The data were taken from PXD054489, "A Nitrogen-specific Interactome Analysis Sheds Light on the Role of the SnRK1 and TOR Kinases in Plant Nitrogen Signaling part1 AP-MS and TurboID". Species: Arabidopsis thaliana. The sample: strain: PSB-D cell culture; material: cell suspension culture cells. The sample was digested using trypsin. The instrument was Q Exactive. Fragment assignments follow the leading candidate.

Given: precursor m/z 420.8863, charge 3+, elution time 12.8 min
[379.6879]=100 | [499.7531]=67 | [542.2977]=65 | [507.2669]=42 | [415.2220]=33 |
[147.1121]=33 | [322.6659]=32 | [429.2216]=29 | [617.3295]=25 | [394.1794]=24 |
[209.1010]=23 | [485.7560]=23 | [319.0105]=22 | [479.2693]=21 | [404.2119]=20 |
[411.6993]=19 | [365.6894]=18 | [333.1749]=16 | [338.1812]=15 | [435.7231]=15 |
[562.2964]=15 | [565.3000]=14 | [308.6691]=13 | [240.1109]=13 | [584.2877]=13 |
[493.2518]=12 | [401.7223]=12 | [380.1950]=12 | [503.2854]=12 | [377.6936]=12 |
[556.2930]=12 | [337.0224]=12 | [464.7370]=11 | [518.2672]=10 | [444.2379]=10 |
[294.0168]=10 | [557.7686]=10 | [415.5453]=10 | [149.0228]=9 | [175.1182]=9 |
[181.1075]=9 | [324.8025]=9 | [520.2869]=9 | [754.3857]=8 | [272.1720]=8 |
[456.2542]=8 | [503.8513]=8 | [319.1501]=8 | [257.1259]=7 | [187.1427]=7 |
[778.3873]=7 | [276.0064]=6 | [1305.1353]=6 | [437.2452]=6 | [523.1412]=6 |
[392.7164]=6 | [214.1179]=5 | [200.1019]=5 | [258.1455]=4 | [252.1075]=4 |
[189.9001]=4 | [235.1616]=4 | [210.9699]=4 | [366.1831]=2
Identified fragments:
y1	147.1121
y3	333.1749
y4	404.2119
y5	503.2854
y6	617.3295
y7	754.3857
y7++	377.6936
y11++	562.2964
b2	209.1010
b4	394.1794
b5	507.2669
b6++	322.6659
b7++	379.6879
b8++	429.2216
b9++	464.7370
b10++	493.2518
b11++	557.7686
y2-H2O	258.1455
y10-NH3++	518.2672
b3-H2O	319.1501
a2	181.1075
a5	479.2693
AQ internal	200.1019
NV internal	214.1179
HN internal	252.1075
AQG internal	257.1259
Proposed sequence: HAQGIHNVAGEK
Assignment confidence: 0.99
Modified residues: none
Elemental formula: C53H85N19O17
Monoisotopic mass: 1259.6371 Da
Precursor mass error: -0.0 ppm
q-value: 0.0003
Observed mass: 1259.637 Da